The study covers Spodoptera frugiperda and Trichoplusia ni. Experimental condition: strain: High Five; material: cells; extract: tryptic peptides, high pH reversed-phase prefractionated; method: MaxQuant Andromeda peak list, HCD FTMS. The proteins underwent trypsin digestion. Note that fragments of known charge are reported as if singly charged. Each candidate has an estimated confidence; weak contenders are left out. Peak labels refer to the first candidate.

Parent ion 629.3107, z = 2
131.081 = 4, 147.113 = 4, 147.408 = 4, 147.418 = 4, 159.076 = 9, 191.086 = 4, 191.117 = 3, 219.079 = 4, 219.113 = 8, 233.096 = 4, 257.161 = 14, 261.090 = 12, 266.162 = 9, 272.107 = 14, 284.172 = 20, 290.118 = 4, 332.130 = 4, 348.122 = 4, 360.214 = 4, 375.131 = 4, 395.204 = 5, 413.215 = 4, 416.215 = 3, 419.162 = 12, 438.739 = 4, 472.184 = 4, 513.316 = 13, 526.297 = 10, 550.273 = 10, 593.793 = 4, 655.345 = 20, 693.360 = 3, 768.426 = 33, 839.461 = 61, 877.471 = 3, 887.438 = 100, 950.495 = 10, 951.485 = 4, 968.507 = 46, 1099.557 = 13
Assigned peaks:
- y1 +K, 147.113
- y2 +H, 284.172
- y3 +E, 413.215
- y4 +I, 526.297
- y5 +E, 655.345
- y6 +L, 768.426
- y7 +A, 839.461
- y8 +E, 968.507
- y9 +M, 1099.557
- y9++, 550.273
- y10++ +S, 593.793
- b2 +AS, 159.076
- b3 +M, 290.118
- b4 +E, 419.162
- y2-H2O, 266.162
- y3-H2O, 395.204
- y8-H2O, 950.495
- y8-NH3, 951.485
- b3-H2O, 272.107
- b5-H2O, 472.184
- a2, 131.081
- internal SM-CO, 191.086
- internal SM, 219.079
- internal ME-CO, 233.096
- internal ME, 261.090
- internal MEA, 332.130
- internal SME, 348.122
Candidate: ASMEALEIEHK 0.99
Modified residues: none
Calculated monoisotopic mass: 1256.6071 Da
Share of listed intensity explained: 66%
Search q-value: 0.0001
Residues whose order the peaks leave open: none